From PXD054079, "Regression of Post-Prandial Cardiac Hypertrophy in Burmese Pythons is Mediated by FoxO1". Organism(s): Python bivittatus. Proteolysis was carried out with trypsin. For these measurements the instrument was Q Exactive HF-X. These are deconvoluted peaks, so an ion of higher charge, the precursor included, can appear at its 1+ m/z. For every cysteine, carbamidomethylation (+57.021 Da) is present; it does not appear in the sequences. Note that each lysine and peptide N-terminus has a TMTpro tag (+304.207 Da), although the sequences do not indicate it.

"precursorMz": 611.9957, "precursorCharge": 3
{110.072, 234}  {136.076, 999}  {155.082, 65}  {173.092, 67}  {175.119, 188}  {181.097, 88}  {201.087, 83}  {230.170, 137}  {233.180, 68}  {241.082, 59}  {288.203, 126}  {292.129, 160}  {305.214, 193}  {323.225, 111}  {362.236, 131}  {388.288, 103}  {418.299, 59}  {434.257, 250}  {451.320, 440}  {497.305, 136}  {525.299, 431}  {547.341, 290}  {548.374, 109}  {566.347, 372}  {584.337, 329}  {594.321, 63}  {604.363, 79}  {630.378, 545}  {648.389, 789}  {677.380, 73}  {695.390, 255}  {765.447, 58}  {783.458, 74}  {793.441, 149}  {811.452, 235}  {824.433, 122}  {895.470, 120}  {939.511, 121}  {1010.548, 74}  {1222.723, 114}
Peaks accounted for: 451.320 (y1), 566.347 (y2), 695.390 (y3), 824.433 (y4), 895.470 (y5), 434.257 (b1), 547.341 (b2), 648.389 (b3), 811.452 (b4), 939.511 (b5), 1010.548 (b6), 677.380 (y3-H2O), 630.378 (b3-H2O), 793.441 (b4-H2O), 783.458 (a4), 173.092 (AE-CO internal), 201.087 (AE internal), 292.129 (YQ internal), 136.076 (immonium Y), 305.214 (intact tag)
Proposed peptides:
  ELTYQAEEDK (prob. 0.99)
Theoretical neutral mass: 1832.9653 Da; Mass error: -0.0 ppm; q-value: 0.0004; From protein: Myosin heavy chain, cardiac muscle isoform isoform X3 (LOC103050634, A0A9F2QWV4); Organism: Python bivittatus; Neutral mass: 1832.965 Da; Stretches of unproven order: none